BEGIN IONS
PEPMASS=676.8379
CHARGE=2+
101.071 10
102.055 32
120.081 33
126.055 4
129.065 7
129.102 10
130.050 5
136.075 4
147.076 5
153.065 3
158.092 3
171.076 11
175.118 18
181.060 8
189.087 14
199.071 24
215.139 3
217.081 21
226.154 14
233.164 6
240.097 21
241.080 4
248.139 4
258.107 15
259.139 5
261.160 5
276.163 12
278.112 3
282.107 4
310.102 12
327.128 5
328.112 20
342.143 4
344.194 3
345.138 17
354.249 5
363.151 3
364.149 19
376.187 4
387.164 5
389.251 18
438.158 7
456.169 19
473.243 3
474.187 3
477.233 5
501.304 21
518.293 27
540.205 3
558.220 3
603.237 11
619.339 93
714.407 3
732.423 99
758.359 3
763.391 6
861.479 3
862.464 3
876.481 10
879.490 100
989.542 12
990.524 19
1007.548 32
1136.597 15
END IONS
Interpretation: ESEQFLTELTR
Reliability: secure, 99%
Explained intensity: 78%
Organism: Homo sapiens
Neutral mass: 1351.661 Da
Peptide ends: one end was not made by the enzyme
Residues whose order the peaks leave open: E1-S2
Annotated peaks: y1 175.12 | y2 276.16 | y3 389.25 | y4 518.29 | y5 619.34 | y6 732.42 | y7 879.49 | y8 1007.55 | y9 1136.60 | b2 217.08 | b4 474.19 | y1-17 158.09 | y2-17 259.14 | y6-18 714.41 | y7-18 861.48 | y7-17 862.46 | y8-18 989.54 | y8-17 990.52 | b2-18 199.07 | b3-18 328.11 | b4-18 456.17 | b5-18 603.24 | a1 102.06 | a2 189.09 | int LT 215.14 | int FL-28 233.16 | int EQ-18 240.10 | int EQ 258.11 | int FL 261.16 | int SEQ-18 327.13 | int SEQ 345.14 | immonium Q 101.07 | immonium F 120.08

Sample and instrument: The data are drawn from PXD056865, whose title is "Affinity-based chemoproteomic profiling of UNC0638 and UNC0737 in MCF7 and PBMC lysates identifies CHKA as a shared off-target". Species of origin: Homo sapiens. The sample: strain: peripheral blood mononuclear cells; material: whole cell lysate; extract: affinity pull-down on immobilised UNC0965 (biotinylated UNC0638). Protein digestion was performed with trypsin. The instrument used was Q Exactive. Processing: isotope clusters collapsed and converted to charge 1; other peaks left as measured.